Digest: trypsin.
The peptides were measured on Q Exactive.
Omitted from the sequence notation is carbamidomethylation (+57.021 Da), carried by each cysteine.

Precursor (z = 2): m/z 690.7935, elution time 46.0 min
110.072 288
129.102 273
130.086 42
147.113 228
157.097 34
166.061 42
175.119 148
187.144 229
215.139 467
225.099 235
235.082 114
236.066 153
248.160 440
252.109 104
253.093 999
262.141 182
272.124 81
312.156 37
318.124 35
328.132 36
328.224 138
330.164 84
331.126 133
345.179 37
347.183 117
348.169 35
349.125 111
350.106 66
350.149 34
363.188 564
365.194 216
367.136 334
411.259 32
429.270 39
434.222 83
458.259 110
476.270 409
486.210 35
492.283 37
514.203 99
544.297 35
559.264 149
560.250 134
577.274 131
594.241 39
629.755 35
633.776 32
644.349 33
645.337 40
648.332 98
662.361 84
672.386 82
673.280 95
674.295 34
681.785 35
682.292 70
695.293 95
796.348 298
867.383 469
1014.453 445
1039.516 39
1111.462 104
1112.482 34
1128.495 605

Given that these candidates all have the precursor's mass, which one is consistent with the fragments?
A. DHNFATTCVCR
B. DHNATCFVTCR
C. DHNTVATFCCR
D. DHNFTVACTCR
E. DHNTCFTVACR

Which one? A, DHNFATTCVCR.

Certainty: 99%
Explained peaks:
mz,ion
253.093,b2+
1128.495,y9+
867.383,y7+
1014.453,y8+
367.136,b3+
796.348,y6+
110.072,immonium H
225.099,a2+
175.119,y1+
235.082,b2-H2O+
349.125,b3-H2O+
252.109,int. HN
1111.462,y9-NH3+
514.203,b4+
695.293,y5+
434.222,y3+
350.106,b3-NH3+
594.241,y4+
681.785,p-H2O++
318.124,y2-NH3+
486.210,a4+